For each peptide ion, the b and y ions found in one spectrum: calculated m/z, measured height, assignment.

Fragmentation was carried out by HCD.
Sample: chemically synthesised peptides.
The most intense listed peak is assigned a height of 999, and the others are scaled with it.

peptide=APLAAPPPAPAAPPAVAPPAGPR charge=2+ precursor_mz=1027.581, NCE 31
169.097 56 b2
175.119 5 y1
282.181 125 b3
329.193 4 y3
353.218 219 b4
424.255 147 b5
497.283 5 y5
515.296 83 y11++
521.308 60 b6
550.814 5 y12++
594.336 71 y6
618.361 14 b7
634.859 38 y14++
665.373 25 y7
670.378 6 y15++
718.904 34 y16++
767.430 576 y17++
786.451 27 b9
815.957 999 y18++
835.478 6 y9
851.475 29 y19++
932.531 34 y10
1025.578 12 b12
1029.584 262 y11
1100.621 38 y12
1171.658 14 y13
1268.711 192 y14
1339.748 21 y15
1436.801 135 y16
1533.854 147 y17
1630.906 192 y18
1701.943 11 y19
1772.981 6 y20

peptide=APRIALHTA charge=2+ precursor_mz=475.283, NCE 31
169.097 6 b2
191.103 193 y2
325.198 29 b3
328.162 61 y3
380.235 424 b7++
430.759 363 b8++
438.282 16 b4
439.764 73 y8++
509.319 98 b5
512.283 6 y5
622.404 999 b6
625.367 7 y6
759.462 218 b7
781.468 6 y7
878.521 11 y8

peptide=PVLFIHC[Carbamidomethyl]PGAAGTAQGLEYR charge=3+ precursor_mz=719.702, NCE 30
175.119 237 y1
197.128 999 b2
310.213 301 b3
338.182 126 y2
434.231 48 b7++
457.281 52 b4
467.225 48 y3
546.787 108 b10++
582.305 69 b11++
610.816 49 b12++
637.330 270 y5
645.826 63 y13++
661.340 78 b13++
707.424 58 b6
725.841 50 y14++
765.389 199 y6
794.370 55 y15++
836.426 203 y7
867.455 103 b7
937.474 84 y8
980.989 76 y18++
994.495 145 y9
1030.523 73 y19++
1065.532 130 y10
1290.644 122 y13

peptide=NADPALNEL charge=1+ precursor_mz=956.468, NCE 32
186.087 999 b2
301.114 639 b3
375.187 219 y3
398.167 347 b4
469.204 610 b5
488.271 114 y4
582.288 660 b6
656.361 708 y6

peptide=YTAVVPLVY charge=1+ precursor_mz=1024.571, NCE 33
182.081 51 y1
265.118 153 b2
281.150 487 y2
336.155 477 b3
394.234 53 y3
435.224 898 b4
491.286 999 y4
534.292 151 b5
590.355 111 y5
631.345 29 b6
744.429 115 b7
843.497 23 b8

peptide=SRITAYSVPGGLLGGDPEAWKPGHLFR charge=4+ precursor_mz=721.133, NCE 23
175.119 14 y1
390.206 27 b7++
439.740 26 b8++
458.272 6 b4
488.267 12 b9++
516.777 10 b10++
529.309 7 b5
545.288 20 b11++
560.627 31 y15+++
598.321 36 y16+++
601.830 54 b12++
617.328 8 y17+++
658.372 34 b13++
668.687 999 y19+++
669.359 682 y11++
686.883 16 b14++
692.373 29 b6
701.709 18 y20+++
726.405 41 y6
755.383 87 y13++
779.405 100 b7
783.894 314 y14++
816.420 9 b24+++
840.436 141 y15++
842.436 16 y24+++
878.473 390 b8
896.978 19 y16++
925.489 30 y17++
954.000 46 y18++
1002.526 235 y19++
1089.569 21 b11
1202.653 23 b12

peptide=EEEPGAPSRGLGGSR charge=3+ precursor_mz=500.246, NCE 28
175.119 4 y1
259.092 70 b2
376.194 14 y4
388.135 23 b3
395.220 15 y8++
443.746 524 y9++
479.265 56 y10++
507.776 200 y11++
546.299 9 y6
556.302 999 y12++
620.823 185 y13++
685.345 17 y14++

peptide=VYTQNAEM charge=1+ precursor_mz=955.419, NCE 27
263.139 752 b2
279.101 158 y2
350.138 56 y3
364.187 372 b3
464.181 256 y4
492.245 226 b4
592.240 253 y5
606.288 429 b5
677.325 999 b6
693.287 299 y6
806.368 254 b7
856.351 38 y7

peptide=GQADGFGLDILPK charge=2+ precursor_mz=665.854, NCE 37
147.113 184 y1
186.087 914 b2
244.166 999 y2
257.124 166 b3
357.250 312 y3
470.334 130 y4
585.361 81 y5
698.445 57 y6
755.466 182 y7
902.535 49 y8
959.556 113 y9
1074.583 87 y10
1145.620 96 y11

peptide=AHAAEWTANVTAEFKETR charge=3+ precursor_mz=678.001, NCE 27
175.119 267 y1
209.103 889 b2
276.167 269 y2
280.140 366 b3
351.178 99 b4
384.177 74 b7++
480.220 171 b5
491.254 104 y8++
526.251 101 b10++
533.304 80 y4
597.809 115 y10++
612.294 106 b12++
633.328 157 y11++
680.373 208 y5
683.852 128 y12++
767.347 159 b7
776.891 410 y13++
809.415 180 y6
838.384 169 b8
841.413 199 y14++
876.931 549 y15++
878.918 77 b16++
880.452 326 y7
912.450 999 y16++
952.427 218 b9
981.500 584 y8
1080.568 123 y9
1194.611 134 y10
1265.648 126 y11
1366.696 128 y12